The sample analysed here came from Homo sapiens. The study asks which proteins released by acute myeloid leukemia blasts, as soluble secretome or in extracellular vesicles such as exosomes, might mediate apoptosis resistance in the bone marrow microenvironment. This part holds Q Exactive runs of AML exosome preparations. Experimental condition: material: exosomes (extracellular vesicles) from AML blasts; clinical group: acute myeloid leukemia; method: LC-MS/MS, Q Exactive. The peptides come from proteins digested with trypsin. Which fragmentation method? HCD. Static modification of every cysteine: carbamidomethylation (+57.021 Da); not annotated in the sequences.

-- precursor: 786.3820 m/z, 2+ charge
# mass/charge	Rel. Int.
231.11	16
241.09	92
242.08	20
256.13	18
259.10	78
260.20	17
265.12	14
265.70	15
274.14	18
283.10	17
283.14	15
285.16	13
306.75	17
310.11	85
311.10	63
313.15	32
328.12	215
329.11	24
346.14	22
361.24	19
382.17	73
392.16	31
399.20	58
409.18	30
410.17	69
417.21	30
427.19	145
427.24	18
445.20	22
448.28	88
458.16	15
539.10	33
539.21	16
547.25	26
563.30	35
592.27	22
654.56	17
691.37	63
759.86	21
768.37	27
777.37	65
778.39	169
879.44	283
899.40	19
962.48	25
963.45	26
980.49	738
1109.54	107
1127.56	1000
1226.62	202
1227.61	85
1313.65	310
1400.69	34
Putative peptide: NGSSVFTTSQDSTLK
Chance of being right: 0.99
Also possible: nothing close
Calculated monoisotopic mass: 1570.7475 Da | Matched intensity: 82% | Backbone bonds with an ion: 12 of 14 | Source protein: Protein FAN (NSMAF, Q92636) | Residues: 641-655 | Protein's organism: Homo sapiens | Neutral mass: 1570.749 Da | Order not fixed by the main ion series: N1-G2, L14-K15
Fragment matches: [(231.11, "a3"), (241.09, "b3-H2O"), (242.08, "b3-NH3"), (256.13, "int(SSV-H2O)"), (259.10, "b3"), (260.20, "y2"), (274.14, "int(SSV)"), (328.12, "b4-H2O"), (329.11, "b4-NH3"), (346.14, "b4"), (361.24, "y3"), (417.21, "a5"), (427.19, "b5-H2O"), (445.20, "b5"), (448.28, "y4"), (563.30, "y5"), (592.27, "b6"), (691.37, "y6"), (777.37, "parent-H2O++"), (778.39, "y7"), (879.44, "y8"), (962.48, "y9-H2O"), (980.49, "y9"), (1109.54, "y10-H2O"), (1127.56, "y10"), (1226.62, "y11"), (1313.65, "y12"), (1400.69, "y13")]